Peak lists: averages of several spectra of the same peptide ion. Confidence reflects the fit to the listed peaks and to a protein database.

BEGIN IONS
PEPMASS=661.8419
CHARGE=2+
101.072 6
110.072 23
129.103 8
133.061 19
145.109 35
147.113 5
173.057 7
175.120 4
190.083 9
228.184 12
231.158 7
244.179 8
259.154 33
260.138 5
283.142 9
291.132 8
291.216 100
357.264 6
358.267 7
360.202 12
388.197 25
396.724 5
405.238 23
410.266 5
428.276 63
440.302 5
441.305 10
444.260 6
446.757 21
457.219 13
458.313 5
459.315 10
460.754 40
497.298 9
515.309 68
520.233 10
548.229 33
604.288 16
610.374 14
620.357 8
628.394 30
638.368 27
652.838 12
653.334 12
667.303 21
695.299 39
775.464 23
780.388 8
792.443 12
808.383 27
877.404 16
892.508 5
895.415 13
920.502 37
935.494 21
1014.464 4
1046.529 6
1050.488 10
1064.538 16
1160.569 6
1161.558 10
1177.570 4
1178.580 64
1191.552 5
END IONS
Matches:
* (itraq4)-NEC(cam)FLSHK(itraq4) (99%)
Modifications: an iTRAQ 4-plex tag on the N-terminus, carbamidomethylation on C3 and an iTRAQ 4-plex tag on K8
Share of listed intensity explained: 60%
Cleavages seen: 7 of 7
Assignments: 291.216 y1; 428.276 y2; 515.309 y3; 628.394 y4; 775.464 y5; 935.494 y6; 1064.538 y7; 259.154 b1; 388.197 b2; 548.229 b3; 695.299 b4; 808.383 b5; 895.415 b6; 410.266 y2-H2O; 497.298 y3-H2O; 610.374 y4-H2O; 1046.529 y7-H2O; 877.404 b6-H2O; 1014.464 b7-H2O; 231.158 a1; 360.202 a2; 520.233 a3; 667.303 a4; 780.388 a5; 652.838 parent-H2O++; 653.334 parent-NH3++; 110.072 H immonium; 145.109 tag ion

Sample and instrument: The specimen is from Plasmodium falciparum. The experiment used HCD for fragmentation.